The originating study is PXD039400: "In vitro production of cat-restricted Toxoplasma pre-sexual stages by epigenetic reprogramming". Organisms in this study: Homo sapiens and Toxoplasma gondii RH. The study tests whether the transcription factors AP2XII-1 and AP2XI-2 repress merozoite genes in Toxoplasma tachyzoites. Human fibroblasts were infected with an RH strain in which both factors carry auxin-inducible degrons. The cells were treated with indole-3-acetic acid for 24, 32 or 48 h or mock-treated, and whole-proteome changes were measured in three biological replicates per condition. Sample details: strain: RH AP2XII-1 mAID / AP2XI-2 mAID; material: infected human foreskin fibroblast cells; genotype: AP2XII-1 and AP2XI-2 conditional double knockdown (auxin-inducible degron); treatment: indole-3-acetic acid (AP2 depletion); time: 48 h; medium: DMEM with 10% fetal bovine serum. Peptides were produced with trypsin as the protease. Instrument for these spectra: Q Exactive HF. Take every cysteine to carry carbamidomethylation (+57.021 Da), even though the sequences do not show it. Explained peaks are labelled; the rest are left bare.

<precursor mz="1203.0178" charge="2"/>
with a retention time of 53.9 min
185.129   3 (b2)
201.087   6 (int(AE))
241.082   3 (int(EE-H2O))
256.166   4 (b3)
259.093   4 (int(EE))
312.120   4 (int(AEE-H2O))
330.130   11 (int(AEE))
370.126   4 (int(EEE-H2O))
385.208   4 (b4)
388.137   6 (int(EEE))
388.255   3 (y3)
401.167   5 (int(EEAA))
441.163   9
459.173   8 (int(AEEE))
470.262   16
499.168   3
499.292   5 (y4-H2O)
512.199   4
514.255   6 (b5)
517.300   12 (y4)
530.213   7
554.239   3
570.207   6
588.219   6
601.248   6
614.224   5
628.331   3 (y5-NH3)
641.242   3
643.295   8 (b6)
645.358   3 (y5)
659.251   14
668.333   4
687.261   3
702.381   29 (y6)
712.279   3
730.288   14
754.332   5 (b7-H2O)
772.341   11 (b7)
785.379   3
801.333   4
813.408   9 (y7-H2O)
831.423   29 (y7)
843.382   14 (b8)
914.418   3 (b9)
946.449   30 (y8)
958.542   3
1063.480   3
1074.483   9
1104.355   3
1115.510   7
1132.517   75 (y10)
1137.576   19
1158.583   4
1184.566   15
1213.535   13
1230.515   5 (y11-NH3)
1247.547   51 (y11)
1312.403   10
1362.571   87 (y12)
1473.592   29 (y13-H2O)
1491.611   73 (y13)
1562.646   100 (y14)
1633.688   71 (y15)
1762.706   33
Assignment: AIAEEEEAAEDDGEDEGQEQIK
Reliability: 99%
PTMs: none
Molecular formula: C96H149N25O47
Mass error: +7.2 ppm
Matched intensity: 76%
Backbone bonds with an ion: 17 of 21
Neutral mass: 2404.021 Da
Residues the ladder does not order: A1-I2, G13-E14, Q20-K22